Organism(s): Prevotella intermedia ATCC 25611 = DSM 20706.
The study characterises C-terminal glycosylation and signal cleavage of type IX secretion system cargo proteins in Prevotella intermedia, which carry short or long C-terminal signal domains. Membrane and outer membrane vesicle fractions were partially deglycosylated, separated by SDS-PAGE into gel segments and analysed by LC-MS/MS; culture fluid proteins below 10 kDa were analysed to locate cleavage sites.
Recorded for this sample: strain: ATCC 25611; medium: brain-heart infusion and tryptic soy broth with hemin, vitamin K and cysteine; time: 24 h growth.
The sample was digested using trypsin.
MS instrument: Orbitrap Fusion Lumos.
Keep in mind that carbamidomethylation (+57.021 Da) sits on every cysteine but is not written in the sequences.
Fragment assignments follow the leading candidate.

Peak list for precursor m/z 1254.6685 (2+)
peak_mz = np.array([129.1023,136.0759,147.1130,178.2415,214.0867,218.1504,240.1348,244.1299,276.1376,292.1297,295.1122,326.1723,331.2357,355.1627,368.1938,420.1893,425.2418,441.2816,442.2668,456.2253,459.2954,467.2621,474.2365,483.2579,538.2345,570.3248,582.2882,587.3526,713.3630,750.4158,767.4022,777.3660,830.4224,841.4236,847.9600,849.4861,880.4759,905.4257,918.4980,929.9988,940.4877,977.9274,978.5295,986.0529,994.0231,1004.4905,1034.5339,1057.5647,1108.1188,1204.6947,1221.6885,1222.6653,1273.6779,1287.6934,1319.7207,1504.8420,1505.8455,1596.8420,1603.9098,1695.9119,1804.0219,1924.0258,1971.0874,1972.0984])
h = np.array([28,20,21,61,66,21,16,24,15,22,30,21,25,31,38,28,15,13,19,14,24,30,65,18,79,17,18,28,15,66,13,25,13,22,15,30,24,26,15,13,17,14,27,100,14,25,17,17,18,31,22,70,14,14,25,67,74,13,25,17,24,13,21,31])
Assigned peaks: 147.1130 y(1), 218.1504 y(2), 331.2357 y(3), 459.2954 y(4), 587.3526 y(5), 750.4158 y(6), 849.4861 y(7), 978.5295 y(8), 1204.6947 y(10), 1319.7207 y(11), 1504.8420 y(13), 1603.9098 y(14), 1971.0874 y(18), 986.0529 y(18)(2+), 295.1122 b(2), 538.2345 b(4), 777.3660 b(7), 905.4257 b(8), 1004.4905 b(9), 830.4224 b(15)(2+), 129.1023 y(1)-H2O, 441.2816 y(4)-H2O, 442.2668 y(4)-NH3, 570.3248 y(5)-NH3, 474.2365 b(4)-CH4SO, 713.3630 b(7)-CH4SO, 841.4236 b(8)-CH4SO, 940.4877 b(9)-CH4SO, 1222.6653 precursor-CH4SO(2+), 240.1348 int(PAA), 244.1299 int(KD), 276.1376 int(M[+15.9949]K), 292.1297 int(YQ), 355.1627 int(DPAA), 368.1938 int(PAAQ), 420.1893 int(YQQ), 467.2621 int(PAAQV), 136.0759 imm(Y), 1505.8455 y(13) isotope, 1972.0984 y(18) isotope
Putative IDs: {"FM[+15.9949]KDPAAQVGKDLLEVYQQIAK": 0.90}
Molecular formula: C113H182N28O34S | Theoretical neutral mass: 2507.3094 Da | Precursor error: +5.2 ppm | Backbone bonds with an ion: 15 of 21 | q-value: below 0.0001 | Neutral mass: 2507.322 Da | Order not fixed by the main ion series: F1-M2, K3-D4, P5-A7, G10-K11